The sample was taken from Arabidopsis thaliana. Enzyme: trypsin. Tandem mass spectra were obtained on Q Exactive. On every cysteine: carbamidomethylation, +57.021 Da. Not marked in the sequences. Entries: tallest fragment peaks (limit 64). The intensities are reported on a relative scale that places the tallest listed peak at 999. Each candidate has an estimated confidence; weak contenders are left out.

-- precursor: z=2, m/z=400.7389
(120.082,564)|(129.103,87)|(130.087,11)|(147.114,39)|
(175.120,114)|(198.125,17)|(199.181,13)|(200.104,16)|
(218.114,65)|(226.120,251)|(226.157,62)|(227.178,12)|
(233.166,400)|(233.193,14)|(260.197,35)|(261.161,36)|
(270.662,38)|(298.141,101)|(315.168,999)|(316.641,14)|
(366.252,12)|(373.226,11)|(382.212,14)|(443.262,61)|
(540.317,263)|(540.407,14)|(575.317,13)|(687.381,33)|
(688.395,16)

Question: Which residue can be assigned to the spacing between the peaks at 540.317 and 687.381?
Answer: The step is 147.064; phenylalanine (F) has residue mass 147.068 and matches it.

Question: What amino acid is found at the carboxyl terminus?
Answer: Alanine, i.e. A.

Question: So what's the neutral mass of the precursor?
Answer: 799.463 Da, found by subtracting 1.00728 from the m/z and multiplying the difference by 2.

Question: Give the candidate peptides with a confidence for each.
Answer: IFPKPQA
Conf.: 0.90
Alternatives: LFPKPQA (0.10)
The I/L forms fit the peaks equally well.

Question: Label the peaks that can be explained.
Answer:
  218.114 y2
  315.168 y3
  443.262 y4
  540.317 y5
  270.662 y5++
  687.381 y6
  261.161 b2
  200.104 y2-H2O
  298.141 y3-NH3
  233.166 a2
  198.125 int(PQ-CO)
  226.120 int(PQ)
  226.157 int(PK)
  373.226 int(FPK)
  120.082 immonium F